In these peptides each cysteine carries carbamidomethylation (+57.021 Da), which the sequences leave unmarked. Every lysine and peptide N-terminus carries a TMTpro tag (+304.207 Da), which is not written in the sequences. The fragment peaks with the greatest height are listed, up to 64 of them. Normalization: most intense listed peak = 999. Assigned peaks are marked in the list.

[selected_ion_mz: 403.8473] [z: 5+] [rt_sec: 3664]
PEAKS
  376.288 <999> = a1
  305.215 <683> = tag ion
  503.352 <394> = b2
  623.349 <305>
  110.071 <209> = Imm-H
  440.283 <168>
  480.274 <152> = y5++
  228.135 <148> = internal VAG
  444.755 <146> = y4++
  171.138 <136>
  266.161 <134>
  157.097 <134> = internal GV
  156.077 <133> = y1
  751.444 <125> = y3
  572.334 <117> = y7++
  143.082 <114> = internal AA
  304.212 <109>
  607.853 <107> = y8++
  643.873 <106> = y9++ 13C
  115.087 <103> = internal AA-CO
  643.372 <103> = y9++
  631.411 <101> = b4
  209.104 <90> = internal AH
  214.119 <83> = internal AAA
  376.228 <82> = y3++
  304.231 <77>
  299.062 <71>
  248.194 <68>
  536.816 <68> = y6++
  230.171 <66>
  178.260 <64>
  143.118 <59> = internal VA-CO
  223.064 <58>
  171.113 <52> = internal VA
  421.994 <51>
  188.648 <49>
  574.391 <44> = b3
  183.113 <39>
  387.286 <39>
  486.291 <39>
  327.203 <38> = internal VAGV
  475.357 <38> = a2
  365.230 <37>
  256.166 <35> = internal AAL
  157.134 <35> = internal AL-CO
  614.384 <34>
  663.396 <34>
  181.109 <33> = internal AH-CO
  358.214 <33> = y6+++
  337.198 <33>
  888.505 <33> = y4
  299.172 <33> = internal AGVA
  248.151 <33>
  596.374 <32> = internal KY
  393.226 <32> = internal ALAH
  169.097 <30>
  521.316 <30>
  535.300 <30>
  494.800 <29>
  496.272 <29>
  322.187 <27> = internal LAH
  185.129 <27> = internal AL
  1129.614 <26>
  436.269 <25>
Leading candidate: VVAGVAAALAHKYH
Conf.: 99%
Elemental formula: C81[13C]14H153N21[15N]4O22
Precursor error: +1.4 ppm
Intensity explained: 72%
Bonds covered: 11 of 13
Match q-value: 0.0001
Precursor neutral mass: 2014.200 Da
Stretches of unproven order: V1-V2, K12-Y13

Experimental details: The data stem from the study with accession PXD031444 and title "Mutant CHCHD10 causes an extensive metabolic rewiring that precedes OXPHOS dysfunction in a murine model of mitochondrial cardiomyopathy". The sample was sourced from Mus musculus. Protease used: trypsin. The mass spectrometer used was Orbitrap Fusion Lumos, with HCD as the fragmentation method.